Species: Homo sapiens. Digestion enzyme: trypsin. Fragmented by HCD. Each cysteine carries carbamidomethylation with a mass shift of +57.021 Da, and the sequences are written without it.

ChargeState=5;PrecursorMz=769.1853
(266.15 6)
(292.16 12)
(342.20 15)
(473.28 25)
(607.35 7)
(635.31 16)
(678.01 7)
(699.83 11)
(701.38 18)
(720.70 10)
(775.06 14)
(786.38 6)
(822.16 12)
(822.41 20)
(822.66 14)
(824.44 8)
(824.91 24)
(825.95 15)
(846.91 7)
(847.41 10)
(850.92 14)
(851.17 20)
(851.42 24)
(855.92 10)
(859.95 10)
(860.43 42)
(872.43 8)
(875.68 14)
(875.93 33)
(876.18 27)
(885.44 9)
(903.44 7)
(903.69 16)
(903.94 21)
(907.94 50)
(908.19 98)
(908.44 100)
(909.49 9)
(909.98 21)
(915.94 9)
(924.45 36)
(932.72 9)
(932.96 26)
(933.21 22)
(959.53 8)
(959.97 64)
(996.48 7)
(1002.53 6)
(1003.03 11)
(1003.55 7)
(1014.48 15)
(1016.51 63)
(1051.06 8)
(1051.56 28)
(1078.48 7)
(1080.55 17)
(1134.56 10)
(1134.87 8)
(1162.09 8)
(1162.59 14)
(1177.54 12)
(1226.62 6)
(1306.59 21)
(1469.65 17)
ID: LVEVDSGRQIEYEYKLAQALHEMREQHDAQVR with an M+1 precursor (likely) or LVEVDSGRQ(deam)IEYEYKLAQALHEMREQHDAQVR (unlikely)
Protein: Lamin-B1 (LMNB1, P20700)
Precursor neutral mass: 3840.890 Da (M+1 peak)
Annotation for the leading candidate:
473.28 y4
635.31 y10(2+)
699.83 y11(2+) +E
924.45 y15(2+)
959.97 y16(2+) +A
1016.51 y17(2+) +L
678.01 y17(3+)
1080.55 y18(2+) +K
720.70 y18(3+)
1162.09 y19(2+) +Y
775.06 y19(3+)
872.43 y21(3+) +YE
342.20 b3 +LVE
851.42 y14-18(2+)
915.94 y15-17(2+)
1162.59 y19(2+) isotope